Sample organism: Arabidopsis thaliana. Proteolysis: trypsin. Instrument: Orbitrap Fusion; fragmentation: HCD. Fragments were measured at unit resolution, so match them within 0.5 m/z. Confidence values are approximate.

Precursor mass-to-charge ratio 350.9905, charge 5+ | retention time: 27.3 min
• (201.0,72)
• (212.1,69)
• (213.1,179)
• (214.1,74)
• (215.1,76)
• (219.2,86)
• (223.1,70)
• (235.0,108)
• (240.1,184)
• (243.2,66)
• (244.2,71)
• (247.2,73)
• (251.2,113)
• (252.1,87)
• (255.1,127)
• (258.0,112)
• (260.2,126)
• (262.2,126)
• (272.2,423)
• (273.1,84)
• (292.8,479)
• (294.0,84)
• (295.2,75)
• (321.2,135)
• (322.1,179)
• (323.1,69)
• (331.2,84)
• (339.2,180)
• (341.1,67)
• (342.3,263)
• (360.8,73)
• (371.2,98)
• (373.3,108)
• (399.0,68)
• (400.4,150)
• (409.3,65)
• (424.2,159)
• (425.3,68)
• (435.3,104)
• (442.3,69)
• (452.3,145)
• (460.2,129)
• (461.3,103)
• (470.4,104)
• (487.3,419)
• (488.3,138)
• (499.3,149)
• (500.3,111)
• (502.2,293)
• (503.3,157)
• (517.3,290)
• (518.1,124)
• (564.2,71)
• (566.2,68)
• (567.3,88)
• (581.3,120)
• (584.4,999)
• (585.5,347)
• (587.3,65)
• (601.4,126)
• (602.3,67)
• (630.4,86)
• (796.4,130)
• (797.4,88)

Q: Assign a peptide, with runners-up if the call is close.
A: VFSNHLEKPDPSKPR
Confidence: 0.99
Other candidates: none close

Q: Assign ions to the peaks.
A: y2 at 272.2, y3 at 400.4, y4 at 487.3, y4++ at 244.2, y5 at 584.4, y5++ at 292.8, y7 at 796.4, y7++ at 399.0, b2 at 247.2, a2 at 219.2, b5-H2O or y5-NH3 at 567.3, y4 M+1 at 488.3, y5 M+1 at 585.5

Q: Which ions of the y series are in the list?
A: y2, y3, y4, y5 and y7.

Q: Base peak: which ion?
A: The identity of the m/z 584.4 peak is y5: the last 5 residues (PSKPR), charge 1+.